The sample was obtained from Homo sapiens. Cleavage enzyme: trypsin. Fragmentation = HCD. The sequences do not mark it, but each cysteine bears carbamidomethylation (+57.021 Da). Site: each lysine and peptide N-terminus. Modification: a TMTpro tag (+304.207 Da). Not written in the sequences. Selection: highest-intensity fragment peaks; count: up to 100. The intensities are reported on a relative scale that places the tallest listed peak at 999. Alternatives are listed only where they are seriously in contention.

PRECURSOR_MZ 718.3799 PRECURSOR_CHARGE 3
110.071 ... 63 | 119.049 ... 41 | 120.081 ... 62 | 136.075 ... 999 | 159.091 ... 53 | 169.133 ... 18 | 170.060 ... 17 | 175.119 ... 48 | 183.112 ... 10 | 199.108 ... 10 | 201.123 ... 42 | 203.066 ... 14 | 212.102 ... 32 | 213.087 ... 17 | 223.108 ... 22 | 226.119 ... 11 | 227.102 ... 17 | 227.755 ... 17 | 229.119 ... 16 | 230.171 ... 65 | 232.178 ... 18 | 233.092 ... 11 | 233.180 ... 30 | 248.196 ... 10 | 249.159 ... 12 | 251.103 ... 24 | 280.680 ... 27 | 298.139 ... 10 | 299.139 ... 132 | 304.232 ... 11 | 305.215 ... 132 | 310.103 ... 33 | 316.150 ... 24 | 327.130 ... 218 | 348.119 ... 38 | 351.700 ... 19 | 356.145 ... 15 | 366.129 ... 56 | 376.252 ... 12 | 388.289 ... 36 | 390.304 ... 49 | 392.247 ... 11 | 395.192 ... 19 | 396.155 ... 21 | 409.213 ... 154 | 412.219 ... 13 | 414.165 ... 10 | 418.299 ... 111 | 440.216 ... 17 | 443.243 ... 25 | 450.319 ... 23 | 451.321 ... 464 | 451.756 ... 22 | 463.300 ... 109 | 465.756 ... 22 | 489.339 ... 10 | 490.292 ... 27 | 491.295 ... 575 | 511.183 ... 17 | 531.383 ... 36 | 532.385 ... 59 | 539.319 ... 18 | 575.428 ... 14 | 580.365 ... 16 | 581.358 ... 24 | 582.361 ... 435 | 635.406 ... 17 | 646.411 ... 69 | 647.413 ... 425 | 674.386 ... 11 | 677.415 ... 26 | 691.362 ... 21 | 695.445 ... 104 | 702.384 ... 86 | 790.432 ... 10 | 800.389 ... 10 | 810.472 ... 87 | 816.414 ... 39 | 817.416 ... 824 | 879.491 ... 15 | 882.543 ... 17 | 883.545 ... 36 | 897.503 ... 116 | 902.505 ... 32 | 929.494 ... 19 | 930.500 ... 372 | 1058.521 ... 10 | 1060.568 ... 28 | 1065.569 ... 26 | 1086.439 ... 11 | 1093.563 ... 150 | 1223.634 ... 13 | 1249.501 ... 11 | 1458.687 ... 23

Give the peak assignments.
451.321 → y(1) +K
582.361 → y(2) +M
695.445 → y(3) +L
810.472 → y(4) +D
897.503 → y(5) +S
1060.568 → y(6) +Y
1223.634 → y(7) +Y
491.295 → b(1) +W
702.384 → b(3) +PN
817.416 → b(4) +D
930.500 → b(5) +I
1093.563 → b(6) +Y
1458.687 → b(9) +YSD
879.491 → y(5)-H2O
800.389 → b(4)-NH3
463.300 → a(1)
902.505 → a(5)
1065.569 → a(6)
201.123 → internal-DI-CO
203.066 → internal-SD
212.102 → internal-PN
223.108 → internal-YS-CO
229.119 → internal-DI
233.092 → internal-YS-H2O
251.103 → internal-YS
298.139 → internal-SDL-H2O
316.150 → internal-SDL
327.130 → internal-PND
348.119 → internal-YSD-H2O
366.129 → internal-YSD
396.155 → internal-YYS-H2O
414.165 → internal-YYS
440.216 → internal-IYY
136.075 → imm. Y
159.091 → imm. W
305.215 → cleaved tag

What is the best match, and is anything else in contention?
WPNDIYYSDLMK (prob. 0.99)

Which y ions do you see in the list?
y1, y2, y3, y4, y5, y6 and y7.

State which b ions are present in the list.
b1, b3, b4, b5, b6 and b9.

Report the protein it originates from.
Biotin--protein ligase (HLCS, P50747), residues 568 to 579.

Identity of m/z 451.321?
m/z 451.321: y(1), the last residue (K), charge 1+.